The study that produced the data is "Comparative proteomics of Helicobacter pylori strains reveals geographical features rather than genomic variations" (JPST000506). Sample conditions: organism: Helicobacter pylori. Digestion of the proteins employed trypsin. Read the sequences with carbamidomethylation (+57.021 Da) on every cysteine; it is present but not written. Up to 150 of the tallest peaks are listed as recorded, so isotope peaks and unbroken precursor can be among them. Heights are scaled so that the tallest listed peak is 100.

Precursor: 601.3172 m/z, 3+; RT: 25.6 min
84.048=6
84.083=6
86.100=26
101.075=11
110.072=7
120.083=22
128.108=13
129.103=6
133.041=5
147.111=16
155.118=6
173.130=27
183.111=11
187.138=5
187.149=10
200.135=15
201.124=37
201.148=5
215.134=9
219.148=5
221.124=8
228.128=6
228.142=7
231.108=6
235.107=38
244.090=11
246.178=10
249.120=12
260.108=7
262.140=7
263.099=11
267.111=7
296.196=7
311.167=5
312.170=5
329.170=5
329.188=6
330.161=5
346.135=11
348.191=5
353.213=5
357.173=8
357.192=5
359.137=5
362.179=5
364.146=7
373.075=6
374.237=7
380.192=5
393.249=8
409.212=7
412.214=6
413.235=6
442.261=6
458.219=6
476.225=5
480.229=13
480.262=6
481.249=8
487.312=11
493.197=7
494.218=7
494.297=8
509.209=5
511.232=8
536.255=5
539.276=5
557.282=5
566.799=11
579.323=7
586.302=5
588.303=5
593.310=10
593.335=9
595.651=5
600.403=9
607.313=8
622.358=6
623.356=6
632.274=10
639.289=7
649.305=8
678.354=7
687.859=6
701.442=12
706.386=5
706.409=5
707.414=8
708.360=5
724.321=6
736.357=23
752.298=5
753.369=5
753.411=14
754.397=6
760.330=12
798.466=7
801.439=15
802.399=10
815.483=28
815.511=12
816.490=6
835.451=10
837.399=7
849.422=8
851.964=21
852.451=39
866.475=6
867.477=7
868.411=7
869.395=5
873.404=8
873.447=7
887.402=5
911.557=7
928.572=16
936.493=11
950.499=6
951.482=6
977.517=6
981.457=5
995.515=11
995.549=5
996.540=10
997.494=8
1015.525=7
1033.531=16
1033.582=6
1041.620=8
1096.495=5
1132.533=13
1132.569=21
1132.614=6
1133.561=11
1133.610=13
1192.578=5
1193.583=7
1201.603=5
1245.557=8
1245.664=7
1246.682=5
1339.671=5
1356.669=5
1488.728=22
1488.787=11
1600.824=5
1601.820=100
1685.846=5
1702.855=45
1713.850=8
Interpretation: VTLDQIHEIMQTFVK (99%)
Molecular formula: C81H132N20O24S | Calculated mass: 1800.9444 Da | Mass error: -8.1 ppm | Bonds covered: 13 of 14 | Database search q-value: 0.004 | Neutral mass: 1800.930 Da | Order taken from the database: D4-Q5
Fragment matches:
ion	m/z
imm. H	110.072
imm. F	120.083
y1-H2O	129.103
y1	147.111
a2	173.130
b2-H2O	183.111
b2	201.124
y2	246.178
b3-H2O	296.196
int TFV	348.191
int LDQ	357.173
int IHE-H2O	362.179
int IHE	380.192
y3	393.249
y4	494.297
int HEIM	511.232
b5-H2O	539.276
b5	557.282
y9^2	566.799
precursor-NH3^3	595.651
y5	622.358
y11-H2O^2	678.354
y6-NH3	736.357
y6	753.411
y7	866.475
b8	936.493
y8-H2O	977.517
y8	995.515
y9	1132.569
y10	1245.664
y11-NH3	1356.669
y12	1488.728
y13	1601.820
y14-NH3	1685.846
y14	1702.855